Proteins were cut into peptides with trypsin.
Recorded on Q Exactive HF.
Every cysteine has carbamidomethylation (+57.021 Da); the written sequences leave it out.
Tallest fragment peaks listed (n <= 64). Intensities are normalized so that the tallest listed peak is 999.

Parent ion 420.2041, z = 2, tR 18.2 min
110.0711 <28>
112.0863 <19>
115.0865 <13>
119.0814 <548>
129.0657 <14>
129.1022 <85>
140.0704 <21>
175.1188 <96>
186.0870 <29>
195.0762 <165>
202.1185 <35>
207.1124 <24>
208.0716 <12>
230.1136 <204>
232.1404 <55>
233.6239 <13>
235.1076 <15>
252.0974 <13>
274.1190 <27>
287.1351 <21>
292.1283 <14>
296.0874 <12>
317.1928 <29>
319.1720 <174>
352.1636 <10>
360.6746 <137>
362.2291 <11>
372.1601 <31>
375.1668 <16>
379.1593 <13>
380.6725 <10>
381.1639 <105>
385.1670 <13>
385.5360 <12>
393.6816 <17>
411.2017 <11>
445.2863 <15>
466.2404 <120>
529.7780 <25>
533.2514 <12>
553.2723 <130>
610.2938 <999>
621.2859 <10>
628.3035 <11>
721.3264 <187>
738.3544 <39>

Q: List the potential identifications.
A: TQGSFSGR [99%]

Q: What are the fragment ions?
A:
mz,ion
112.09,immonium R-NH3
175.12,y(1)+
186.09,QG internal
202.12,a(2)+
207.11,SF-CO internal
230.11,b(2)+
232.14,y(2)+
233.62,y(4)++
235.11,SF internal
274.12,GSF-H2O internal
287.14,b(3)+
292.13,GSF internal
319.17,y(3)+
360.67,y(7)-H2O++
379.16,GSFS internal
411.20,parent-H2O++
466.24,y(4)+
553.27,y(5)+
610.29,y(6)+
721.33,y(7)-NH3+
738.35,y(7)+

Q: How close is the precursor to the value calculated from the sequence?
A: Calculated m/z 420.2039 implies an error of +0.4 ppm.

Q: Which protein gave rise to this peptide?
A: Transmembrane protein 179B (TMEM179B, Q7Z7N9), residues 31 to 38.

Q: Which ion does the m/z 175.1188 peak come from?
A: The peak at m/z 175.1188 is y(1)+: the last residue (R), charge 1+.